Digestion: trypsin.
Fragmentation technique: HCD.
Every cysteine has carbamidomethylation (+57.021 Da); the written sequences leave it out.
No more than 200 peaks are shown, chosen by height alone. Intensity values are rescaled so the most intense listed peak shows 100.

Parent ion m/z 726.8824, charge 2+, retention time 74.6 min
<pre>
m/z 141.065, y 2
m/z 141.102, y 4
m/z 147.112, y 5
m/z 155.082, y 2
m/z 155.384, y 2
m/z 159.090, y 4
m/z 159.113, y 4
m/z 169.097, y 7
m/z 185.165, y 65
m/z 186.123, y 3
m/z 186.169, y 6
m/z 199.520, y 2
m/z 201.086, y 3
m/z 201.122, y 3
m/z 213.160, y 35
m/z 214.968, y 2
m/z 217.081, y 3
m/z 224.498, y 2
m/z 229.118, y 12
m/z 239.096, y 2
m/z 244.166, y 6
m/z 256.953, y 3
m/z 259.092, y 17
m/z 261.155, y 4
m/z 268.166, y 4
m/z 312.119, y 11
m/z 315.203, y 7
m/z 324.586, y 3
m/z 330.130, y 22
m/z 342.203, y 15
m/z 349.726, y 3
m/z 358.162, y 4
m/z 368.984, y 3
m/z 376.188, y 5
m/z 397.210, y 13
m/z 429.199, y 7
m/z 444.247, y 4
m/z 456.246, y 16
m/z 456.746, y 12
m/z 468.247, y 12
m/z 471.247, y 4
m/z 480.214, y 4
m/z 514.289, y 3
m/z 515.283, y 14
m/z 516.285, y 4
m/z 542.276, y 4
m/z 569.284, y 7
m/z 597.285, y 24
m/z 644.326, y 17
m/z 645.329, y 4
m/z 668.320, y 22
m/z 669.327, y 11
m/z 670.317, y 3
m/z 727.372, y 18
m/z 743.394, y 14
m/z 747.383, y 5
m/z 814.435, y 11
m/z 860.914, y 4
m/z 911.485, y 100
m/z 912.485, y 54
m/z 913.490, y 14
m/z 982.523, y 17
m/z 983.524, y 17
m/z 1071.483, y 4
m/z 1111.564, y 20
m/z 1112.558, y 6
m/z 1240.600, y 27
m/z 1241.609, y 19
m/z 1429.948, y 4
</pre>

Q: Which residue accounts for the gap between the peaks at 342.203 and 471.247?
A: The spacing comes out at 129.044. That corresponds to glutamate (E), residue mass 129.043.

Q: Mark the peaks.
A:
141.102  AP-CO internal
147.112  y1
169.097  AP internal
185.165  a2
186.169  a2 isotope
201.086  EA internal
201.122  VE-CO internal
213.160  b2
229.118  VE internal
244.166  y2
259.092  EE internal
268.166  PAV internal
312.119  EEA-H2O internal
315.203  y3
330.130  EEA internal
342.203  b3
358.162  VEE internal
397.210  PAVE internal
429.199  VEEA internal
444.247  y4
456.246  y9²⁺
456.746  y9²⁺ isotope
468.247  PAVEA internal
471.247  b4
515.283  y5
516.285  y5 isotope
597.285  PAVEAE internal
644.326  y6
645.329  y6 isotope
743.394  y7
814.435  y8
911.485  y9
912.485  y9 isotope
913.490  y9 2nd isotope
982.523  y10
983.524  y10 isotope
1111.564  y11
1112.558  y11 isotope
1240.600  y12
1241.609  y12 isotope

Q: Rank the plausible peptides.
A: LVEEAPAVEAEAPK
Assignment confidence: 99%
Next best: nothing close

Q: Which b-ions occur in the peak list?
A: b2, b3 and b4.

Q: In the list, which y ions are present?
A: y1, y2, y3, y4, y5, y6, y7, y8, y9, y10, y11 and y12.